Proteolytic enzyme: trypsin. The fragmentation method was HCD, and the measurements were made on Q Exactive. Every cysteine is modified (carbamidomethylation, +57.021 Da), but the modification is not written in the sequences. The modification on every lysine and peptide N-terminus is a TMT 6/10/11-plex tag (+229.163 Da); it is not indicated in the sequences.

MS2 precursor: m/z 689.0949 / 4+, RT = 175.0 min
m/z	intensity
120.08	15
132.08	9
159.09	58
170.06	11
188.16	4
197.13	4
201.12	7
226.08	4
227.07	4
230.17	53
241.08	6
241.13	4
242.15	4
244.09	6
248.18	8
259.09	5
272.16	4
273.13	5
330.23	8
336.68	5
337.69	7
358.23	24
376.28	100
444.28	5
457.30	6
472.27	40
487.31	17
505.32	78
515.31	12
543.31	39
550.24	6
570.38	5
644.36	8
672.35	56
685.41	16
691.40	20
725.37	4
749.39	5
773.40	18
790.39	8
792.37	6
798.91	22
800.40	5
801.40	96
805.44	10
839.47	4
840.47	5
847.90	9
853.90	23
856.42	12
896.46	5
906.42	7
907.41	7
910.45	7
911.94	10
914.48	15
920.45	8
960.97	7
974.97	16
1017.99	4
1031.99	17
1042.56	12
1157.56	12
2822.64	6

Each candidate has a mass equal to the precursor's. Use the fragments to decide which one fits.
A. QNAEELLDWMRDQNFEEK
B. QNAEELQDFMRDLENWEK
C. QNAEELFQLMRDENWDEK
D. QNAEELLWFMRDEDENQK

Choose B, QNAEELQDFMRDLENWEK. Number of matched b and y ions: 9 for A, 19 for B, 9 for C and 8 for D.

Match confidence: almost certain
Annotation:
immonium F	120.08
immonium W	159.09
whole tag	230.17
EE-H2O internal	241.08
LQ internal	242.15
QD internal	244.09
EE internal	259.09
a1	330.23
y3-NH3^2+	337.69
b1	358.23
y1	376.28
a2	444.28
b2	472.27
y2-H2O	487.31
y2	505.32
a3	515.31
b3	543.31
DFMR internal	550.24
a4	644.36
b4	672.35
y3	691.40
y9^2+	725.37
a5	773.40
y10-NH3^2+	790.39
y10^2+	798.91
b5	801.40
y4	805.44
y11-NH3^2+	847.90
b12^2+	853.90
y11^2+	856.42
b13^2+	910.45
y12-NH3^2+	911.94
b6	914.48
y12^2+	920.45
b14^2+	974.97
b15^2+	1031.99
b8	1157.56